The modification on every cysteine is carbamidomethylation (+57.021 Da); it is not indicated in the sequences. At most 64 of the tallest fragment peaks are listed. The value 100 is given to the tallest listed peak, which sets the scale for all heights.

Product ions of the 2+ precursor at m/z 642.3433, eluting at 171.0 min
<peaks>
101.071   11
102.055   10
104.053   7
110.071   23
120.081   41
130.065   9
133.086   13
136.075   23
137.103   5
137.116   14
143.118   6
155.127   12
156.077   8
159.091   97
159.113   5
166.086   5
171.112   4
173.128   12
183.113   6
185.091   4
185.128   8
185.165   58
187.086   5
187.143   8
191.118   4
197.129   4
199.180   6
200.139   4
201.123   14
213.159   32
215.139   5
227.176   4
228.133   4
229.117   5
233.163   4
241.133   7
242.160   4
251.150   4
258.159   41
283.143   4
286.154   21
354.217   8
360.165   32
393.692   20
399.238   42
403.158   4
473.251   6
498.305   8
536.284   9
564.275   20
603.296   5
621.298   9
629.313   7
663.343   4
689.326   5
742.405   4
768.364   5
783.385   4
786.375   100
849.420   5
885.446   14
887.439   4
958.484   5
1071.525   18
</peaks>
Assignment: LVWVPSELHGF
Est. probability: 0.99
Mods: none | Calculated mass: 1282.6710 Da | Explained intensity: 69% | Bonds covered: 7 of 10 | Protein: Myosin-14 (MYH14, Q7Z406) | Organism: Homo sapiens | Order not shown by the fragments: L1-V2, S6-E7, H9-G10
Interpreted peaks: 166.086: y1, 360.165: y3, 473.251: y4, 689.326: y6, 786.375: y7, 393.692: y7++, 885.446: y8, 1071.525: y9, 213.159: b2, 399.238: b3, 498.305: b4, 768.364: y7-H2O, 185.165: a2, 185.091: int PS, 197.129: int VP, 251.150: int LH, 258.159: int VW-CO, 286.154: int VW, 564.275: int PSELH, 621.298: int PSELHG, 102.055: imm. E, 110.071: imm. H, 120.081: imm. F, 159.091: imm. W

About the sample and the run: The sample under study is from Homo sapiens. Recorded for this sample: material: breast tumour tissue (FFPE) spiked with super-SILAC mix. The method of fragmentation was HCD.